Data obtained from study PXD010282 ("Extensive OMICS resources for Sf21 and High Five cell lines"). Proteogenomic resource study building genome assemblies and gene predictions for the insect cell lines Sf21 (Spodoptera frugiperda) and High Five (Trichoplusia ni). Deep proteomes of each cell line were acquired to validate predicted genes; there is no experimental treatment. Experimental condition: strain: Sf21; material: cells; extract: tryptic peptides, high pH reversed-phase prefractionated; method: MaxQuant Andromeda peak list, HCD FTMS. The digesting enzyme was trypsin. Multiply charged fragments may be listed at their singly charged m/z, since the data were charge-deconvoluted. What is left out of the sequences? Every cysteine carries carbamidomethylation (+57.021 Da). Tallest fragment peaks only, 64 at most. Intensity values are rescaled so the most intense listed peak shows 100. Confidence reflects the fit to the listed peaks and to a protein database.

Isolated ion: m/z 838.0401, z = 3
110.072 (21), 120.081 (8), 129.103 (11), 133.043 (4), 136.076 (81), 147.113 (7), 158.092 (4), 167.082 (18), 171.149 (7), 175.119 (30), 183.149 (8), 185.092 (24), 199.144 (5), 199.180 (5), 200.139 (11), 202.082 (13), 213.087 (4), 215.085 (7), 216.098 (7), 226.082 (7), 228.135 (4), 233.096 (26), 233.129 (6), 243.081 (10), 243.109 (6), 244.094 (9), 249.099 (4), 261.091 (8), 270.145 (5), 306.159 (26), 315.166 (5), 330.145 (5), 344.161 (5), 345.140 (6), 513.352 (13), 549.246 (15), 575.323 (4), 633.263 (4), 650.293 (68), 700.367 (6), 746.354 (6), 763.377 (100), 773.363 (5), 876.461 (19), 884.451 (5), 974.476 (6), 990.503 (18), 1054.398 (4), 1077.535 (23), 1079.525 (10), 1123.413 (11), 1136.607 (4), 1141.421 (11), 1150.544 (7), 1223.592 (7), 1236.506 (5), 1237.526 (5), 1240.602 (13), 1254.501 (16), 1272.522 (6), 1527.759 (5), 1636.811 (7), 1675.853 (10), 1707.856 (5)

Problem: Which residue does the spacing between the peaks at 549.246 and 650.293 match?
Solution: With a residue mass of 101.048, threonine (T) matches the gap of 101.047.

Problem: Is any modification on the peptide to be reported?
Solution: No, none to report.

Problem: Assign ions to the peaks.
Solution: 763.377 (y(6)+) | 136.076 (imm Y) | 650.293 (y(5)+) | 175.119 (y(1)+) | 306.159 (y(2)+) | 233.096 (a(2)+) | 1077.535 (y(9)+) | 110.072 (imm H) | 876.461 (y(7)+) | 990.503 (y(8)+) | 1254.501 (b(11)-H2O+) | 549.246 (y(4)+) | 202.082 (int SN) | 1240.602 (y(10)+) | 200.139 (int NI-CO) | 1141.421 (b(10)-H2O+) | 243.081 (b(2)-H2O+) | 244.094 (int EN) | 261.091 (b(2)+) | 226.082 (int EN-H2O) | 216.098 (int NT) | 746.354 (y(6)-NH3+) | 345.140 (int ENT) | 1272.522 (b(11)+) | 1527.759 (y(13)+) | 315.166 (int SNI) | 633.263 (y(5)-NH3+) | 1054.398 (b(9)-H2O+) | 158.092 (y(1)-NH3+) | 228.135 (int NI)

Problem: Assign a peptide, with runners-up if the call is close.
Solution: EMENTQDHSSLYSNIITNEMR (0.99)